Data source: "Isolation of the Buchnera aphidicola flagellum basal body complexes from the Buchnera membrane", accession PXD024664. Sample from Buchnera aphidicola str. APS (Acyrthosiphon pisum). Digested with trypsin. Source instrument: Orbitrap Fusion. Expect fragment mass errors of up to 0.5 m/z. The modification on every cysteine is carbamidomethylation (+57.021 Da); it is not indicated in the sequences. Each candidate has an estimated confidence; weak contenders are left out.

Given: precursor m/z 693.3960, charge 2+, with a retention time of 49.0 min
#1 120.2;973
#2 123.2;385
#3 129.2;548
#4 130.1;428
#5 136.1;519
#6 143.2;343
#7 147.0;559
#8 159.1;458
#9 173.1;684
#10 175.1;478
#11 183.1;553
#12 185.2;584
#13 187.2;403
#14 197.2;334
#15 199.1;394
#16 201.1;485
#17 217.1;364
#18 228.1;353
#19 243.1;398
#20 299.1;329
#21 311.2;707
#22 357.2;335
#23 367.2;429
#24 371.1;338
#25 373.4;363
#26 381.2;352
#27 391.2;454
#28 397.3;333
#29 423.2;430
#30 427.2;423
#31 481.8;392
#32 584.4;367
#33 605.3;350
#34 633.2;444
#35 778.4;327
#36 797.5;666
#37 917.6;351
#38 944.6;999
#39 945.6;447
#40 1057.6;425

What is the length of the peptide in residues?
It has 11 residues.

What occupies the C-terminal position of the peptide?
Lysine, written K.

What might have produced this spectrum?
VTQIFNFYLLK
Reliability: almost certain, 99%

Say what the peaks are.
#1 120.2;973 immonium F
#2 123.2;385 ?
#3 129.2;548 ?
#4 130.1;428 ?
#5 136.1;519 immonium Y
#6 143.2;343 ?
#7 147.0;559 y1
#8 159.1;458 ?
#9 173.1;684 a2
#10 175.1;478 ?
#11 183.1;553 b2-H2O
#12 185.2;584 ?
#13 187.2;403 ?
#14 197.2;334 ?
#15 199.1;394 ?
#16 201.1;485 b2
#17 217.1;364 ?
#18 228.1;353 ?
#19 243.1;398 ?
#20 299.1;329 ?
#21 311.2;707 b3-H2O
#22 357.2;335 ?
#23 367.2;429 ?
#24 371.1;338 ?
#25 373.4;363 y3
#26 381.2;352 ?
#27 391.2;454 ?
#28 397.3;333 ?
#29 423.2;430 ?
#30 427.2;423 ?
#31 481.8;392 ?
#32 584.4;367 ?
#33 605.3;350 ?
#34 633.2;444 ?
#35 778.4;327 ?
#36 797.5;666 y6
#37 917.6;351 ?
#38 944.6;999 y7
#39 945.6;447 y7 13C
#40 1057.6;425 y8

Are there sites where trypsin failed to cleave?
Missed cleavages: none.

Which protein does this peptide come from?
NADH-quinone oxidoreductase subunit L (nuoL, P57262), residues 574 to 584.

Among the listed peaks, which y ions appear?
y1, y3, y6, y7 and y8.